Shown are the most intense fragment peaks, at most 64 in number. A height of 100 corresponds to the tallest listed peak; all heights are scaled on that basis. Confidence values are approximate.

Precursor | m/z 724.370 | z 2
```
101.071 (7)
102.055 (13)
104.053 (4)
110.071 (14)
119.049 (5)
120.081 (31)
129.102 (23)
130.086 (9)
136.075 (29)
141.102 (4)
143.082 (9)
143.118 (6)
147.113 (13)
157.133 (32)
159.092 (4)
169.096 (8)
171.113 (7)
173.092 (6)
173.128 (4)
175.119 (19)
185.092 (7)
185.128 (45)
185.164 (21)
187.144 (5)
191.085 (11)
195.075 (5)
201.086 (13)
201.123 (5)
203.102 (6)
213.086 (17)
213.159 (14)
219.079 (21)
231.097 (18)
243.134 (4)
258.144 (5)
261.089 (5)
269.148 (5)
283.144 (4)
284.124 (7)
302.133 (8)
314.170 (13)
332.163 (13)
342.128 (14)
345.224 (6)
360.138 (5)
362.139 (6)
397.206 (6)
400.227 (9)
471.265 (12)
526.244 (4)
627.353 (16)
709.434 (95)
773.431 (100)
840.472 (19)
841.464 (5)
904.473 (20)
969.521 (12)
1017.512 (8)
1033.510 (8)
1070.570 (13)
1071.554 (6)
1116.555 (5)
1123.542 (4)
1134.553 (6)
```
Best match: LAETEMPALM[+15.9949]GLR
Estimated probability: 99%
Theoretical neutral mass: 1446.7211 Da | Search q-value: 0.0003 | Order taken from the database: L1-A2, P7-M10, G11-L12
Explained peaks: 102.055 immonium E, 104.053 immonium M, 157.133 a2, 175.119 y1, 185.128 b2, 284.124 internal AET-H2O, 302.133 internal AET, 314.170 b3, 332.163 internal ALM[+15.9949], 342.128 internal ETE-H2O, 345.224 y3, 360.138 internal ETE, 362.139 internal TEM, 397.206 b4-H2O, 526.244 b5-H2O, 709.434 y7-CH4SO, 773.431 y7, 840.472 y8-CH4SO, 904.473 y8, 969.521 y9-CH4SO, 1033.510 y9, 1070.570 y10-CH4SO, 1116.555 y10-H2O, 1134.553 y10

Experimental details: The proteins underwent trypsin digestion. The measurements were made on Q Exactive. The software merged each recognised isotope cluster into one peak at charge 1.